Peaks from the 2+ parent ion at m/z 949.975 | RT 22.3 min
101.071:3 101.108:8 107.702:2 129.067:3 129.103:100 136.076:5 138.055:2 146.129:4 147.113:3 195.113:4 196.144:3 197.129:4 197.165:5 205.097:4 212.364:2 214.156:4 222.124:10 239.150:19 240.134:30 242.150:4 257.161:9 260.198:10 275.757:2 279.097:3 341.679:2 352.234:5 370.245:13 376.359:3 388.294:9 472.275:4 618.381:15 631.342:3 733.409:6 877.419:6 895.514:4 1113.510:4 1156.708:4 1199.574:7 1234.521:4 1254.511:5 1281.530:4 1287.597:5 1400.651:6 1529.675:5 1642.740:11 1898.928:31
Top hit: KQIENSSSEYDTEKLK
How sure: 99%
Mods: none | Bonds covered: 9 of 15 | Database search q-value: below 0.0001 | Protein match: Chaperonin GroEL (groEL, A0AA87TFM2) | Protein positions: 350-365 | Neutral mass: 1897.935 Da
Peak labels:
m/z 147.113: y1
m/z 260.198: y2
m/z 388.294: y3
m/z 618.381: y5
m/z 733.409: y6
m/z 1199.574: y10
m/z 1400.651: y12
m/z 1529.675: y13
m/z 257.161: b2
m/z 370.245: b3
m/z 129.103: y1-H2O
m/z 877.419: y15-NH3^2+
m/z 239.150: b2-H2O
m/z 240.134: b2-NH3
m/z 352.234: b3-H2O
m/z 101.108: a1
m/z 1898.928: precursor
m/z 472.275: int TEKL
m/z 101.071: imm(Q)
m/z 136.076: imm(Y)

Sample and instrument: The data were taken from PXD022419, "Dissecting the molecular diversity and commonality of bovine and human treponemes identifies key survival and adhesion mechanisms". Sample details: material: cell pellet. The proteins were cleaved with trypsin. The experiment used Q Exactive as its mass spectrometer.